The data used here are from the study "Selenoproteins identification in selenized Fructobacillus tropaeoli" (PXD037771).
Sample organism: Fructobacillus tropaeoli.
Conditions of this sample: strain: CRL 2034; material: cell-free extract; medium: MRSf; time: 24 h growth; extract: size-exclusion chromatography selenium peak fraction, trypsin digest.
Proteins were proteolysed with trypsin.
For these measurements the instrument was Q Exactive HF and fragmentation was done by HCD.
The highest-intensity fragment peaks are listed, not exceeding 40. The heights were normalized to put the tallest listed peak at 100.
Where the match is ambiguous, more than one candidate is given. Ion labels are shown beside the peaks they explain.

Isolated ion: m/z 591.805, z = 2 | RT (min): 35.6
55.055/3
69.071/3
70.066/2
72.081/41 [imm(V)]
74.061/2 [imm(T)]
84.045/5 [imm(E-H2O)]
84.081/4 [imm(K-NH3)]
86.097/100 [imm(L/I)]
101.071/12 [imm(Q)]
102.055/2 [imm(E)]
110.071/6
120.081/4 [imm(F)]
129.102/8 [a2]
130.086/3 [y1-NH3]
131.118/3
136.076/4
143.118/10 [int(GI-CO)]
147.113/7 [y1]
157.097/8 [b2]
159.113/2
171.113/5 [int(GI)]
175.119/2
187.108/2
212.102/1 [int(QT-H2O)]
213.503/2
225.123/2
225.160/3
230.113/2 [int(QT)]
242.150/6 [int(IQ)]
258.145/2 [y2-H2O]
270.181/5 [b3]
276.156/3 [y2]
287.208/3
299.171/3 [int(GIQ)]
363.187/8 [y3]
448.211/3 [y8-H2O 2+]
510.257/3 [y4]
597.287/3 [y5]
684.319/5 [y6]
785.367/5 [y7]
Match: VGIQTSSFSEK (confidence 99%)
Molecular formula: C51H83N13O19; Theoretical neutral mass: 1181.5928 Da; Intensity explained: 88%; Cleavages seen: 9 of 10; Protein's organism: Fructobacillus tropaeoli; Order taken from the database: V1-G2